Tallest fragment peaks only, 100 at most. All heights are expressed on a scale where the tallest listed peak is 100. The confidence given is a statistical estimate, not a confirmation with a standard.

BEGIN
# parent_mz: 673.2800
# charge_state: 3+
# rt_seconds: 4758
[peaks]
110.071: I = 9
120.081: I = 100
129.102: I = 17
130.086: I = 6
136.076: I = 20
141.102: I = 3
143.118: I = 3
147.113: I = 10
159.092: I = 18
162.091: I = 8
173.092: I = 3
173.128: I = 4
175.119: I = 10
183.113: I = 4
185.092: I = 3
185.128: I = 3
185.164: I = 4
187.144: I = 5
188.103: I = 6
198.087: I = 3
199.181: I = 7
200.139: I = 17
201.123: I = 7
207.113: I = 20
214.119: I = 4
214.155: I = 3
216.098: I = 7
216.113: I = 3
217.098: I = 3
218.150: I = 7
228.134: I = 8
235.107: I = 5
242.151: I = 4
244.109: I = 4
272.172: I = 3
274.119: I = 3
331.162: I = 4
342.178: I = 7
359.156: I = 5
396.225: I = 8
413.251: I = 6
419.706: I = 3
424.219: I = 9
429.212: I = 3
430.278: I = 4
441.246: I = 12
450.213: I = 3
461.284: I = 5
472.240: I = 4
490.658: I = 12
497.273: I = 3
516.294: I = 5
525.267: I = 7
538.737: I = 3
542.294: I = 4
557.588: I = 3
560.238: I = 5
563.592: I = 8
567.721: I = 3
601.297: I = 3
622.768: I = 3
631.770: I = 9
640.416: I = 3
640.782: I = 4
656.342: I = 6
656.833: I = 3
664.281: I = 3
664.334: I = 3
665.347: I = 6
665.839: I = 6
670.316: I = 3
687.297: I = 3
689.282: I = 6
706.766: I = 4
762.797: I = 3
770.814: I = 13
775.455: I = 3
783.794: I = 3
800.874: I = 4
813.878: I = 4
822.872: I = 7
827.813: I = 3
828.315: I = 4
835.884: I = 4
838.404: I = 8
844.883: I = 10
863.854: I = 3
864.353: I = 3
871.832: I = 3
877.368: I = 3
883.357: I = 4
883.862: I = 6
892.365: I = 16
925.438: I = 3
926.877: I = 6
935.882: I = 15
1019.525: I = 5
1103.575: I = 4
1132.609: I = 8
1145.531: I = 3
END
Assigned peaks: 147.11 y1 +K | 218.15 y2 +A | 670.32 y6 | 838.40 y8 +PA | 419.71 y8(2+) | 925.44 y9 +S | 631.77 y12(2+) +AD[Cation:Ca]L | 689.28 y13(2+) +D | 770.81 y14(2+) +Y | 863.85 y15(2+) +W | 892.37 y16(2+) +G | 935.88 y17(2+) +S | 235.11 b2 +FS | 129.10 y1-H2O | 130.09 y1-NH3 | 200.14 y2-H2O | 201.12 y2-NH3 | 622.77 y12-H2O(2+) | 883.36 y16-H2O(2+) | 926.88 y17-H2O(2+) | 217.10 b2-H2O | 274.12 b3-H2O | 762.80 b14-H2O(2+) | 207.11 a2 | 185.09 internal-SP | 216.11 internal-GW-CO | 244.11 internal-GW | 110.07 imm H | 120.08 imm F | 136.08 imm Y | 159.09 imm W | 864.35 y15(2+) M+1 | 883.86 y16-H2O(2+) M+1
Matches:
1) FSGWYDADLSPAGHEEAK with a calcium ion in place of two protons (+37.947 Da) (unlocalised) (90%)
Precursor neutral mass: 2016.818 Da

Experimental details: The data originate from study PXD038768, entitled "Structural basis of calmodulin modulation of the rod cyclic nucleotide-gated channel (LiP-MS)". Source organism: Bos taurus. Sample conditions: material: rod outer segment membranes. The digestion used trypsin. Spectra from Orbitrap Exploris 480, fragmentation method HCD.